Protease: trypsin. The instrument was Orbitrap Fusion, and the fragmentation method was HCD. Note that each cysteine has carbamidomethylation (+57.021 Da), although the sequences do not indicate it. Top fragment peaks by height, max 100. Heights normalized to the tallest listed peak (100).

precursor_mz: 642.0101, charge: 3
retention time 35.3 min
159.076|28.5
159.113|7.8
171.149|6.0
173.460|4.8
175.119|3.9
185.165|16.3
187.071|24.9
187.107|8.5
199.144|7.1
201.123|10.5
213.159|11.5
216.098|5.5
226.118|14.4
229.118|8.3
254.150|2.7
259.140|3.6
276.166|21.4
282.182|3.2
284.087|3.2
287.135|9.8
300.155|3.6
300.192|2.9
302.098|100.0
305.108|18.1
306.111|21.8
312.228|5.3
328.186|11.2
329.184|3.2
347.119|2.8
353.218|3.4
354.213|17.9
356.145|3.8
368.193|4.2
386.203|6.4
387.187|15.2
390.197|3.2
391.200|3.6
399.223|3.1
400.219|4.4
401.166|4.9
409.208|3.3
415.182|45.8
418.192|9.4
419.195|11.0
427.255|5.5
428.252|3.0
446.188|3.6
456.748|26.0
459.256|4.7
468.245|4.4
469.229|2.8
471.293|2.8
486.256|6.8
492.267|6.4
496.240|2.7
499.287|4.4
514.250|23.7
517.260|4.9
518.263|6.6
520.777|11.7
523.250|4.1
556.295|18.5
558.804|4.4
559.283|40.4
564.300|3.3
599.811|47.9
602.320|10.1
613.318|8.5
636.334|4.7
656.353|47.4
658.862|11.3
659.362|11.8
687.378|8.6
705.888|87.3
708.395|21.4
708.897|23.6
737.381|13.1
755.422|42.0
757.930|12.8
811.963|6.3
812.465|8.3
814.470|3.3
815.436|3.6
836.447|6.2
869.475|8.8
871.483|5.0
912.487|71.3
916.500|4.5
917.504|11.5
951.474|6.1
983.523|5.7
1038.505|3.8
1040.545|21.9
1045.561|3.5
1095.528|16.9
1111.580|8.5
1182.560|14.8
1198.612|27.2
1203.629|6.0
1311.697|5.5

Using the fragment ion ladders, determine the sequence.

A neutral mass of 1923.008 Da follows from the precursor at m/z 642.0101 with charge 3+.

The y-ion series, read from the C-terminus, with a start of 19.018 (water plus a proton):
y1 175.119: +156.101 = R
y2 276.166: +101.047 = T
y? 559.283: +283.117 = a gap that may be P + W (this step gives no order)
y? 687.378: +128.095 = K
y? 815.436: +128.058 = Q
y? 912.487: +97.051 = P
y? 983.523: +71.036 = A
y? 1040.545: +57.022 = G
y? 1111.580: +71.035 = A
y? 1198.612: +87.032 = S
y? 1311.697: +113.085 = L/I
Spacing between the final y ion and MH+: 612.32 = unidentified residues

The b ions, taken from the N-terminus, build up from a proton (1.007):
b? 187.071: +186.064 = a gap that may be W, or A + D, or E + G (this step gives no order)
b? 302.098: +115.027 = D
b? 415.182: +113.084 = L/I
b? 514.250: +99.068 = V
b? 613.318: +99.068 = V

Combined: (186.064 Da)DLVVLSAGAPQK(283.117 Da)TR. These steps give only the mass of each gap. Read L as L or I.

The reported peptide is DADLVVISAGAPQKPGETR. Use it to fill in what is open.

The gap of 186.064 is DA, calculated 186.064.
The gap of 283.117 is PGE, calculated 283.117.
Whole peptide: calculated 1923.006 Da, measured 1923.008.

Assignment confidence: 0.99
Interpreted peaks: 302.098 = b3, 705.888 = y14²⁺, 912.487 = y8, 599.811 = y12²⁺, 656.353 = y13²⁺, 415.182 = b4, 755.422 = y15²⁺, 559.283 = y5, 159.076 = a2, 1198.612 = y12, 456.748 = y8²⁺, 187.071 = b2, 514.250 = b5, 1040.545 = y10, 708.395 = b7-H2O, 276.166 = y2, 556.295 = y11²⁺, 354.213 = int. PQK, 185.165 = int. LV-CO, 387.187 = a4, 226.118 = int. PQ, 520.777 = y10²⁺, 213.159 = int. LV, 328.186 = int. DLV, 201.123 = int. IS, 287.135 = int. SAGA, 869.475 = y17²⁺, 687.378 = y6, 613.318 = b6, 1111.580 = y11, 229.118 = int. DL, 812.465 = y16²⁺ iso1, 199.144 = int. VV, 486.256 = a5, 492.267 = y9²⁺, 811.963 = y16²⁺, 171.149 = int. VV-CO, 983.523 = y9, 216.098 = int. SAG, 427.255 = int. DLVV, 1311.697 = y13, 312.228 = int. LVV, 636.334 = parent-NH3³⁺, 175.119 = y1, 259.140 = y2-NH3, 300.155 = int. ADL, 815.436 = y7, 329.184 = int. ISAG, 282.182 = int. VIS-H2O, 284.087 = b3-H2O, 399.223 = int. ADLV, 300.192 = int. VIS, 496.240 = b5-H2O
Probably mixed in: VSGSDVTLNFDK, 2+, precursor 641.32. Ions: 187.107 = b2, 409.208 = y3, 446.188 = b5, 523.250 = y4, 737.381 = y6, 836.447 = y7, 951.474 = y8, 1038.505 = y9, 1095.528 = y10, 1182.560 = y11